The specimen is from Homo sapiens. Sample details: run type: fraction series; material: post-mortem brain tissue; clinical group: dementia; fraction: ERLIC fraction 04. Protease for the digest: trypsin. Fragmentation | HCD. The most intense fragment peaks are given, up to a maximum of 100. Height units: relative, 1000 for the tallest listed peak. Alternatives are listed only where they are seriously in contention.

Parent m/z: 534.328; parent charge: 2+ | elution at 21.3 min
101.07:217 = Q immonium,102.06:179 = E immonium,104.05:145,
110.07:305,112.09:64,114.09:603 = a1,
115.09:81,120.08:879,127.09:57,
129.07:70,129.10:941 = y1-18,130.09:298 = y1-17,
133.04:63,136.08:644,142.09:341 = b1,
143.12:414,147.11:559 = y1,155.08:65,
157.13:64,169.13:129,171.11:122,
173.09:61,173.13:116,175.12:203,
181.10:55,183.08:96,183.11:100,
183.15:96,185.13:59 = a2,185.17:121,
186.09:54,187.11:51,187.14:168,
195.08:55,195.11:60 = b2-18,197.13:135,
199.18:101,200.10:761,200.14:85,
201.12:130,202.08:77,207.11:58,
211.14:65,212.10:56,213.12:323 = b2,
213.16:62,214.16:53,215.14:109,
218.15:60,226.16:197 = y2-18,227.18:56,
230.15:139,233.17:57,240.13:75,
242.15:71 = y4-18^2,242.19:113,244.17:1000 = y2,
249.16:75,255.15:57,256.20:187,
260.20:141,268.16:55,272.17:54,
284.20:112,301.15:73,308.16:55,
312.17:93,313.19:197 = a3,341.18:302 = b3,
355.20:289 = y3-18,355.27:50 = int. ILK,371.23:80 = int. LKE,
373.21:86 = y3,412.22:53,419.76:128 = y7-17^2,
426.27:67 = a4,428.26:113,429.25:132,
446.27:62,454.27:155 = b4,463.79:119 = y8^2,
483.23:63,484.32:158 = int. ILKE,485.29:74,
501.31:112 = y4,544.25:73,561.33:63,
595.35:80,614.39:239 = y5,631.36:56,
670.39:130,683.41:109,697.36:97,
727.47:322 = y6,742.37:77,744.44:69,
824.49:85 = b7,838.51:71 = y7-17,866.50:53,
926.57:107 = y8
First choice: (+42.01)-VAQILKEPK
Assignment confidence: 99%
Runners-up: none
Theoretical neutral mass: 1066.6386 Da
Matched intensity: 46%
Bond coverage: 8 of 8
Protein: ATP synthase peripheral stalk subunit OSCP, mitochondrial (ATP5PO, P48047)
Protein's organism: Homo sapiens
Observed mass: 1066.641 Da